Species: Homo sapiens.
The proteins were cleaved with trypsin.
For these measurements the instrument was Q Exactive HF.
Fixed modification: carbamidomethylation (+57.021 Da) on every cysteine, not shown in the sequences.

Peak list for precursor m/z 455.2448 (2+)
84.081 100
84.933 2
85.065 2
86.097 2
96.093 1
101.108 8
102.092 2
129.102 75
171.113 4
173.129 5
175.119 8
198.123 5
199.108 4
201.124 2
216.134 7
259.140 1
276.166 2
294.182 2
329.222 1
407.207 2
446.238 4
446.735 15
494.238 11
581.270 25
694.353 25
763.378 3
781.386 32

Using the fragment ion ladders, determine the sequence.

Precursor: m/z 455.2448; charge: 2+; neutral mass: 908.475 Da.

Stepping through the y ions from the C-terminus, beginning from water plus a proton (19.018):
y1 175.119: +156.101 = R
y2 276.166: +101.047 = T
y3 407.207: +131.041 = M
y4 494.238: +87.031 = S
y5 581.270: +87.032 = S
y6 694.353: +113.083 = L/I
y7 781.386: +87.033 = S
Mass difference, last y ion to MH+: 128.10 = K

The peptide KSLSSMTR is the match, with a theoretical mass of 908.475 Da. The ladders do not distinguish L from I.

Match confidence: 0.99
Fragment ions: K-NH3 immonium (84.081); L/I immonium (86.097); a1 (101.108); int(SL-CO) (173.129); y1 (175.119); b2-H2O (198.123); b2-NH3 (199.108); int(SL) (201.124); b2 (216.134); y2-NH3 (259.140); y2 (276.166); y3 (407.207); prec-H2O^2 (446.238); prec-NH3^2 (446.735); y4 (494.238); y5 (581.270); y6 (694.353); y7-H2O (763.378); y7 (781.386)